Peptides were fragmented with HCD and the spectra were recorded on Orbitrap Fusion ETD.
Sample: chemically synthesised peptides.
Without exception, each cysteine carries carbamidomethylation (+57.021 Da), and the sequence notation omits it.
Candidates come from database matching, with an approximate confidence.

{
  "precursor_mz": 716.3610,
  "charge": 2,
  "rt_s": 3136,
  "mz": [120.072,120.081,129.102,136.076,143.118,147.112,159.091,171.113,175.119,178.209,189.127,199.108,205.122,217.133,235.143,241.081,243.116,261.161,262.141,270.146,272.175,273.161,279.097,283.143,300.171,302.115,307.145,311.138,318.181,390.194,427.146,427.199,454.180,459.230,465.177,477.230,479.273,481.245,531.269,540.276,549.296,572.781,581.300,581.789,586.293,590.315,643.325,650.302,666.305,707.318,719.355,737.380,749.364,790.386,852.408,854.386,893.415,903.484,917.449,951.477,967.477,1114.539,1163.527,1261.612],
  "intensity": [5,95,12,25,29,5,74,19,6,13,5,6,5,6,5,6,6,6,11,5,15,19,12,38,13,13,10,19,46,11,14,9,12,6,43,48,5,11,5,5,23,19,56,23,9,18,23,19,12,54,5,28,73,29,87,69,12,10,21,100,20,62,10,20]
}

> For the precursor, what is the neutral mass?
The calculation (m/z − 1.00728) × 2 returns 1430.707 Da.

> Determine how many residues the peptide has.
12 residues in total.

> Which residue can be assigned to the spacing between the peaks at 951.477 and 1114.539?
The two peaks differ by 163.062; this matches tyrosine (Y), residue mass 163.063.

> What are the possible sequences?
GLFYVDFLSQDK (0.99)

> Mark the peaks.
120.08 [immonium F], 129.10 [y(1)-H2O], 136.08 [immonium Y], 143.12 [a(2)], 147.11 [y(1)], 171.11 [b(2)], 261.16 [LF internal], 262.14 [y(2)], 283.14 [FY-CO internal], 300.17 [b(3)-H2O], 311.14 [FY internal], 318.18 [b(3)], 390.19 [y(3)], 477.23 [y(4)], 481.25 [b(4)], 590.32 [y(5)], 737.38 [y(6)], 852.41 [y(7)], 951.48 [y(8)], 1114.54 [y(9)], 1261.61 [y(10)]